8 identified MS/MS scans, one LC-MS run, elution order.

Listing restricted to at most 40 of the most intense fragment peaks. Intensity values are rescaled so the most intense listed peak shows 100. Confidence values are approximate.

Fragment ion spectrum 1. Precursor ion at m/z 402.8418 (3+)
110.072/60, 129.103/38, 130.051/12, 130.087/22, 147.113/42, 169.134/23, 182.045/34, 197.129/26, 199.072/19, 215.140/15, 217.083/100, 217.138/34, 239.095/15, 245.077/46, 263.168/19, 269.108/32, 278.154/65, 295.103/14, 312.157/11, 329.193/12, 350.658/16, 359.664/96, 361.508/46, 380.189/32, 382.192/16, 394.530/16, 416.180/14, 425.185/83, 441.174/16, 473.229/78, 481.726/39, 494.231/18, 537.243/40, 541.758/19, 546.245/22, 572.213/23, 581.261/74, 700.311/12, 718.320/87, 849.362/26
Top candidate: N[Deamidated]EIMHSSEMK
P(correct): 99%
Theoretical neutral mass: 1205.5057 Da
Mass error: -1.7 ppm
Backbone bonds with an ion: 8 of 9
Protein: Uncharacterized protein CXorf38 (CXorf38, Q8TB03)
Residues: 163-172
Stretches of unproven order: S7-E8
Assigned peaks:
- immonium H, 110.072
- y1-H2O+, 129.103
- y1-NH3+, 130.087
- y1+, 147.113
- a2+, 217.083
- b2+, 245.077
- internal MH, 269.108
- y2+, 278.154
- y6-H2O++, 350.658
- y6++, 359.664
- internal IMH, 382.192
- y7-H2O++, 416.180
- y7++, 425.185
- internal HSSE, 441.174
- y8++, 481.726
- y4+, 494.231
- y9-H2O++, 537.243
- y9++, 546.245
- y5+, 581.261
- y6-H2O+, 700.311
- y6+, 718.320
- y7+, 849.362

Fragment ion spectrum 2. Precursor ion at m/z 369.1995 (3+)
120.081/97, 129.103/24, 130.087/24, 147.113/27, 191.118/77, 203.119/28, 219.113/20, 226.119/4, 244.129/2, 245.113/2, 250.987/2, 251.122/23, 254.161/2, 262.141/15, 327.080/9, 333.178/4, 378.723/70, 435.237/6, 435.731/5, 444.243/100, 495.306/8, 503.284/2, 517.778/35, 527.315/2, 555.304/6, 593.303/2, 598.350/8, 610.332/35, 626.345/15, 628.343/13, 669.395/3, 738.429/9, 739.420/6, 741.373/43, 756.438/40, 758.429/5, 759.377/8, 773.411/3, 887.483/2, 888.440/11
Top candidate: AFMPRGLADK
P(correct): 99%
Theoretical neutral mass: 1104.5750 Da
Mass error: +1.5 ppm
Backbone bonds with an ion: 7 of 9
Protein: Uncharacterized protein CXorf38 (CXorf38, Q8TB03)
Residues: 118-127
Stretches of unproven order: P4-R5, G6-L7
Assigned peaks:
- immonium F, 120.081
- y1-H2O+, 129.103
- y1-NH3+, 130.087
- y1+, 147.113
- a2+, 191.118
- b2+, 219.113
- y2-H2O+, 244.129
- y2-NH3+, 245.113
- internal PR, 254.161
- y2+, 262.141
- y3+, 333.178
- y7++, 378.723
- y8-H2O++, 435.237
- y8-NH3++, 435.731
- y8++, 444.243
- internal PRGLA, 495.306
- y5+, 503.284
- y9++, 517.778
- internal PRGLAD, 610.332
- y7-H2O+, 738.429
- y7+, 756.438
- b7+, 773.411
- y8+, 887.483

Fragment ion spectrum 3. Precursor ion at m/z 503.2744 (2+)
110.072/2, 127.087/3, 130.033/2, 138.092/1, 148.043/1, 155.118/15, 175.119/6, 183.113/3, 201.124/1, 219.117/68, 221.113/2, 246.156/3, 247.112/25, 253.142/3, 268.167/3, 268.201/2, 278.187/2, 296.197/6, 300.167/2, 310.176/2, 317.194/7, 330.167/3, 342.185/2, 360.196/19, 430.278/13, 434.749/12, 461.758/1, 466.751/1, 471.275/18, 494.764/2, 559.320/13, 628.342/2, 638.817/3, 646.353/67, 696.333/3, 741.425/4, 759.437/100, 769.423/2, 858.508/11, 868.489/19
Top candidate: M[Oxidation]VLSELAAR
P(correct): 99%
Theoretical neutral mass: 1004.5325 Da
Mass error: +1.8 ppm
Backbone bonds with an ion: 8 of 8
Protein: Uncharacterized protein CXorf38 (CXorf38, Q8TB03)
Residues: 1-9
Stretches of unproven order: none
Assigned peaks:
- y1+, 175.119
- b2-CH4SO+, 183.113
- internal LS, 201.124
- a2+, 219.117
- y2+, 246.156
- b2+, 247.112
- b3-CH4SO+, 296.197
- y3-NH3+, 300.167
- y3+, 317.194
- internal LSE, 330.167
- b3-H2O+, 342.185
- b3+, 360.196
- y4+, 430.278
- p-CH4SO++, 471.275
- p-NH3++, 494.764
- y5+, 559.320
- y6-H2O+, 628.342
- y6+, 646.353
- y7-H2O+, 741.425
- y7+, 759.437
- y8+, 858.508

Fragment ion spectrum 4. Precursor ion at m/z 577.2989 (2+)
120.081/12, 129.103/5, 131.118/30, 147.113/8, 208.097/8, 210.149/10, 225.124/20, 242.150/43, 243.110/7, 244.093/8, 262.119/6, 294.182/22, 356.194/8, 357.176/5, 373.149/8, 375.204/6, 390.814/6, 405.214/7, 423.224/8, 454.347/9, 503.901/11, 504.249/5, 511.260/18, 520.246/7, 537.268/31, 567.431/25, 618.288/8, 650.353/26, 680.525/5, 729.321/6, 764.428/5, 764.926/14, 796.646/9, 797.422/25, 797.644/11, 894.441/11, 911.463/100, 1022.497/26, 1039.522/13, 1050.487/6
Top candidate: IQNFLNEFK isolated at M+1
P(correct): 85%
Theoretical neutral mass: 1151.5975 Da
Backbone bonds with an ion: 8 of 8
Protein: Uncharacterized protein CXorf38 (CXorf38, Q8TB03)
Residues: 185-193
Stretches of unproven order: none
Assigned peaks:
- immonium F, 120.081
- y1-H2O+, 129.103
- y1+, 147.113
- b2-NH3+, 225.124
- b2+, 242.150
- internal QN, 243.110
- internal NE, 244.093
- internal NF, 262.119
- y2+, 294.182
- b3+, 356.194
- internal LNE, 357.176
- internal NFL, 375.204
- y3-H2O+, 405.214
- y3+, 423.224
- internal FLNE, 504.249
- y8-H2O++, 511.260
- y4-NH3+, 520.246
- y4+, 537.268
- y5+, 650.353
- y6+, 797.422
- y7-NH3+, 894.441
- y7+, 911.463
- y8-NH3+, 1022.497
- y8+, 1039.522

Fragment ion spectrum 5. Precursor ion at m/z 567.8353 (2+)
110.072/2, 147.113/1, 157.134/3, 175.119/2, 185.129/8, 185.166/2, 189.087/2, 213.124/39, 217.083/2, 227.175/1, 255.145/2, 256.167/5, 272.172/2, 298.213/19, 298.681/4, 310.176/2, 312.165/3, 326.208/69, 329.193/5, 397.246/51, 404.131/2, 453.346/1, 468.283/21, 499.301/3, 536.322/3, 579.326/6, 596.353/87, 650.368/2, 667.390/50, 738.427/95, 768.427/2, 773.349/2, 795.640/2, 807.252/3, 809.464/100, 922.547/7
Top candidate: [Acetyl]-GLLAAAPGLGPR
P(correct): 99%
Theoretical neutral mass: 1133.6557 Da
Mass error: +0.3 ppm
Backbone bonds with an ion: 9 of 11
Protein: Uncharacterized protein CXorf38 (CXorf38, Q8TB03)
Residues: 46-57
Stretches of unproven order: G1-L2, G8-L9
Assigned peaks:
- y1+, 175.119
- a2+, 185.129
- b2+, 213.124
- internal LL, 227.175
- y2-NH3+, 255.145
- internal LAA, 256.167
- y2+, 272.172
- a3+, 298.213
- y6++, 298.681
- y3-NH3+, 312.165
- b3+, 326.208
- y3+, 329.193
- b4+, 397.246
- b5+, 468.283
- y5+, 499.301
- y6-NH3+, 579.326
- y6+, 596.353
- y7-NH3+, 650.368
- y7+, 667.390
- y8+, 738.427
- y9+, 809.464
- y10+, 922.547

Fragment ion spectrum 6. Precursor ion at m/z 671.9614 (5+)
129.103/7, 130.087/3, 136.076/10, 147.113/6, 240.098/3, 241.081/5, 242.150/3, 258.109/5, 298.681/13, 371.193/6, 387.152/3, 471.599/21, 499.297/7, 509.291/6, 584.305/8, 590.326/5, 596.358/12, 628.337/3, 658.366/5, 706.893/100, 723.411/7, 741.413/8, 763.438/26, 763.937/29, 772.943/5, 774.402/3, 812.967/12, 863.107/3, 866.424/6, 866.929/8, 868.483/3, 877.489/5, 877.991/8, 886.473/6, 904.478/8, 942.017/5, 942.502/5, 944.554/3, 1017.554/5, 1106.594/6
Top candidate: EKLQEIYLQAEEQEVLPEELSNRLEVVK
P(correct): 90%
Theoretical neutral mass: 3354.7559 Da
Mass error: +4.4 ppm
Backbone bonds with an ion: 12 of 27
Protein: Uncharacterized protein CXorf38 (CXorf38, Q8TB03)
Residues: 249-276
Stretches of unproven order: E1-Q4, Q9-Q13, E18-L20, S21-V27
Assigned peaks:
- y1-H2O+, 129.103
- y1-NH3+, 130.087
- immonium Y, 136.076
- y1+, 147.113
- internal QE-H2O, 240.098
- internal LQ, 242.150
- internal QE, 258.109
- internal LQE, 371.193
- internal EEQ, 387.152
- y12+++, 471.599
- b4+, 499.297
- b8++, 509.291
- b5+, 628.337
- y11++, 658.366
- y12++, 706.893
- b6-H2O+, 723.411
- b6+, 741.413
- y13++, 763.438
- y13++ M+1, 763.937
- y14++, 812.967
- b14++, 866.424
- b14++ M+1, 866.929
- y15-H2O++, 868.483
- y15++, 877.489
- y15++ M+1, 877.991
- b7-H2O+, 886.473
- b7+, 904.478
- y8+, 944.554
- b8+, 1017.554

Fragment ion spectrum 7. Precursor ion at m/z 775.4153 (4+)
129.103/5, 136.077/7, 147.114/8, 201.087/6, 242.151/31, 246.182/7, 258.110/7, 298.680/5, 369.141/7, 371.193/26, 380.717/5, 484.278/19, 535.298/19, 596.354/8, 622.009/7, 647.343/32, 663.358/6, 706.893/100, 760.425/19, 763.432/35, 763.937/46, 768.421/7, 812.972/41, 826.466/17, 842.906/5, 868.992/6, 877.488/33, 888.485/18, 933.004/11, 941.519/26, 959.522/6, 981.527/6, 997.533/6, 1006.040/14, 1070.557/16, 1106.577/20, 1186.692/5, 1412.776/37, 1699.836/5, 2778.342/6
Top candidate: LQEIYLQAEEQEVLPEELSNRLEVVK
P(correct): 99%
Theoretical neutral mass: 3097.6183 Da
Mass error: +4.4 ppm
Backbone bonds with an ion: 16 of 25
Protein: Uncharacterized protein CXorf38 (CXorf38, Q8TB03)
Residues: 251-276
Stretches of unproven order: L1-Q2, P15-E16, E17-V24
Assigned peaks:
- y1-H2O+, 129.103
- immonium Y, 136.077
- y1+, 147.114
- internal AE, 201.087
- b2+, 242.151
- y2+, 246.182
- internal QE, 258.110
- b3+, 371.193
- b4+, 484.278
- b5+, 647.343
- y12++, 706.893
- b6+, 760.425
- y13++, 763.432
- y13++ M+1, 763.937
- y14++, 812.972
- y15++, 877.488
- b7+, 888.485
- y16-NH3++, 933.004
- y16++, 941.519
- b8+, 959.522
- y17-NH3++, 997.533
- y17++, 1006.040
- y18++, 1070.557
- y10+, 1186.692
- y12+, 1412.776

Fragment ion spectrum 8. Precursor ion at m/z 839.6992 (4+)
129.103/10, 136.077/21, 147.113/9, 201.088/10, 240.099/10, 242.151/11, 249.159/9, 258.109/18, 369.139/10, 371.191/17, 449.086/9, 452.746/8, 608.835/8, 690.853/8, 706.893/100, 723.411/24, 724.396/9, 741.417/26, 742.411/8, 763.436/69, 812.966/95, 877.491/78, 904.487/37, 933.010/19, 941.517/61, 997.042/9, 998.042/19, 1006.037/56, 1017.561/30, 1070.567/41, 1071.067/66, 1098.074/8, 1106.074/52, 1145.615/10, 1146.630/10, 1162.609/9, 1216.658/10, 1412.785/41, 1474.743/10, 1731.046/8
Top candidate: EKLQEIYLQAEEQEVLPEELSNRLEVVK
P(correct): 90%
Theoretical neutral mass: 3354.7559 Da
Mass error: +3.5 ppm
Backbone bonds with an ion: 12 of 27
Protein: Uncharacterized protein CXorf38 (CXorf38, Q8TB03)
Residues: 249-276
Stretches of unproven order: E1-I6, P17-V27
Assigned peaks:
- y1-H2O+, 129.103
- immonium Y, 136.077
- y1+, 147.113
- internal AE, 201.088
- internal QE-H2O, 240.099
- internal LQ, 242.151
- internal QE, 258.109
- internal LQE, 371.191
- b7++, 452.746
- b10++, 608.835
- y12++, 706.893
- b6-H2O+, 723.411
- b6-NH3+, 724.396
- b6+, 741.417
- y13++, 763.436
- y14++, 812.966
- y15++, 877.491
- b7+, 904.487
- y16-NH3++, 933.010
- y16++, 941.517
- y17-H2O++, 997.042
- y17++, 1006.037
- b8+, 1017.561
- y18++, 1070.567
- y18++ M+1, 1071.067
- y19++, 1106.074
- b9+, 1145.615
- b10+, 1216.658
- y12+, 1412.785
- b12+, 1474.743

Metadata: Source organism: Homo sapiens. Enzymatic digestion was performed using trypsin. These are HCD spectra.